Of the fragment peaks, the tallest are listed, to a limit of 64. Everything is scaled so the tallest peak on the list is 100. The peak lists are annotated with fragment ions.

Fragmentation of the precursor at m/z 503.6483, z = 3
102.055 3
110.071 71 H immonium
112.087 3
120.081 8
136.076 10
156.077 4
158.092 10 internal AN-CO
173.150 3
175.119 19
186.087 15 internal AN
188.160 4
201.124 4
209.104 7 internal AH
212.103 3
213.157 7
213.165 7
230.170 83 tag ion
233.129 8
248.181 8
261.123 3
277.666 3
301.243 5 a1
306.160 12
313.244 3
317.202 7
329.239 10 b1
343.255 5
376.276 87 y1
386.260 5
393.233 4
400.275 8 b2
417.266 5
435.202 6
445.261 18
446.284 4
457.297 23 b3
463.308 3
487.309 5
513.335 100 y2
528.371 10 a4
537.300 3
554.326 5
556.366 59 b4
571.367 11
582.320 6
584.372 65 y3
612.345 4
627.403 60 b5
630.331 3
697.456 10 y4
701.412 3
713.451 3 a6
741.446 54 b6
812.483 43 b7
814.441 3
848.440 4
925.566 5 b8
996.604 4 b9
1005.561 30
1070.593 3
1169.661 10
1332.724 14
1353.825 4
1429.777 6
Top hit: [TMT6plex]-VAGVANALAHK[TMT6plex]
Confidence: confident
Elemental formula: C62[13C]8H119N17[15N]2O17 | Share of listed intensity explained: 72% | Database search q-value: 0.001 | Order not fixed by the main ion series: none

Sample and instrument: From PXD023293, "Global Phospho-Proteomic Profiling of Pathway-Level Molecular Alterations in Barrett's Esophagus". The sample material stems from Homo sapiens. Pilot study mapping proteome and phosphoproteome changes in Barrett's esophagus lesions versus paired adjacent normal squamous tissue and biopsies from non-Barrett's patients. Two cohorts of ten biopsies each (discovery, deeply fractionated; validation, shallow) were TMT-multiplexed, with phosphopeptide enrichment. Conditions of this sample: material: esophageal biopsy; multiplexed: Barrett's esophagus, paired adjacent normal and non-Barrett's control biopsies. Enzymatic digestion was performed using trypsin. Run on Q Exactive HF-X. Fragment peaks have been charge-reduced to 1+ wherever their charge could be determined.